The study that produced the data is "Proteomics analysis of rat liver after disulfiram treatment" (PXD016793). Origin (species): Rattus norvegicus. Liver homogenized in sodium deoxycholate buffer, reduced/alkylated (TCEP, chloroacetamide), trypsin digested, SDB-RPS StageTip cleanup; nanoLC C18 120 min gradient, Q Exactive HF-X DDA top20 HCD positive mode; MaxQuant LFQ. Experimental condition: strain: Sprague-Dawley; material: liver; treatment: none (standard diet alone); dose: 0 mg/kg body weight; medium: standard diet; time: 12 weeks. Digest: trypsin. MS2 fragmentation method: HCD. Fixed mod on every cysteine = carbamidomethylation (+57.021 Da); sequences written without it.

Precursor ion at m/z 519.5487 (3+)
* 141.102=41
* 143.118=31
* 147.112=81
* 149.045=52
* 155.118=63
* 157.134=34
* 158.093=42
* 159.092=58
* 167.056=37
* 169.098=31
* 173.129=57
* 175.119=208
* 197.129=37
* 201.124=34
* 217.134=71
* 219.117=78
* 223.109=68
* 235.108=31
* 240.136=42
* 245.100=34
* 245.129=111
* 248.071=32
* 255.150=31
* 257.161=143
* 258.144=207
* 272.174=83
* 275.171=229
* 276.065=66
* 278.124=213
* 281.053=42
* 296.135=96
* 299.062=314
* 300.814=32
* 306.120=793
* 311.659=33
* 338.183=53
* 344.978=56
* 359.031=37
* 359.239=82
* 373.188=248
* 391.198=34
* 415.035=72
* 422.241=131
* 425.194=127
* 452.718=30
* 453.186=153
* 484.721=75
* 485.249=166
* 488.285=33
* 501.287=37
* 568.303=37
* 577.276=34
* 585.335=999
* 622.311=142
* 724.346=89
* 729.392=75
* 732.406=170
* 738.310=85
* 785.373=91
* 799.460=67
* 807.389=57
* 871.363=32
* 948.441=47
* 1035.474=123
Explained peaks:
* 175.119 = y1 +R
* 338.183 = y2 +Y
* 485.249 = y3 +F
* 622.311 = y4 +H
* 311.659 = y4²⁺
* 785.373 = y5 +Y
* 948.441 = y6 +Y
* 1035.474 = y7 +S
* 276.065 = b2 +DC
* 158.093 = y1-NH3
* 248.071 = a2
Ranking:
#1 DCM[+15.9949]VSYYHFYR, 90%
Elemental formula: C70H93N17O20S2 | Calculated monoisotopic mass: 1555.6224 Da | Explained intensity: 14% | Bonds covered: 8 of 10 | Residues whose order the peaks leave open: D1-C2, M3-V4